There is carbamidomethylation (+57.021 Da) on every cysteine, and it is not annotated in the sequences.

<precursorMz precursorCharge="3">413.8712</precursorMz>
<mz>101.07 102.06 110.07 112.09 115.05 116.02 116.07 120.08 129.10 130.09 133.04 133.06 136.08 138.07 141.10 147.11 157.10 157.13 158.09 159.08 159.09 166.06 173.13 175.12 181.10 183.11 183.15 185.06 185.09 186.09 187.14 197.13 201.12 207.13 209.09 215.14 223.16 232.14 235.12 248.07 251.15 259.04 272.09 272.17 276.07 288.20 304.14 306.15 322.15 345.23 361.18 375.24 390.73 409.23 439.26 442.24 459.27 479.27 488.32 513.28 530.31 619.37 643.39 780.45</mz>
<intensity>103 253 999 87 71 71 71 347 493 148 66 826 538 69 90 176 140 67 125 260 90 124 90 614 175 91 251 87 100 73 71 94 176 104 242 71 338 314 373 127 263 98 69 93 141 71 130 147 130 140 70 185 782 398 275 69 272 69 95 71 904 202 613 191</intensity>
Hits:
1) DCSPHIANIGR (prob. 99%)
Elemental formula: C50H82N18O17S
Calculated monoisotopic mass: 1238.5826 Da
Precursor error: +7.4 ppm
Matched intensity: 53%
Bonds covered: 9 of 10
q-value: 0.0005
From protein: F-actin-capping protein subunit beta (CAPZB, P47756)
Protein positions: 205-215
Organism: Homo sapiens
Neutral mass: 1238.592 Da
Specificity: one end was not made by the enzyme
Order not fixed by the main ion series: D1-C2
Ion assignments:
ion	m/z
immonium H	110.07
immonium R-NH3	112.09
immonium C(cam)	133.04
internal SP-CO	157.10
y(1)-NH3	158.09
y(1)	175.12
internal SP	185.09
internal AN	186.09
internal PH-CO	207.13
internal HI-CO	223.16
y(2)	232.14
internal PH	235.12
a(2)	248.07
internal HI	251.15
b(2)	276.07
internal SPH-H2O	304.14
internal SPH	322.15
y(3)	345.23
y(7)²⁺	390.73
y(8)²⁺	439.26
y(4)-NH3	442.24
y(4)	459.27
y(5)-NH3	513.28
y(5)	530.31
y(6)	643.39
y(7)	780.45

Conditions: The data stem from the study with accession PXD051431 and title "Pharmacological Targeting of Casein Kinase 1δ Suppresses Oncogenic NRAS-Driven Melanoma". Sample source (organism): Homo sapiens. Sample conditions: strain: SK-MEL-103; material: cells; treatment: bait: FLAG-S-NRAS Q61R; extract: tandem affinity purification (anti-FLAG then S-protein). Peptides were generated by digestion with trypsin. Which instrument and fragmentation? Q Exactive and HCD.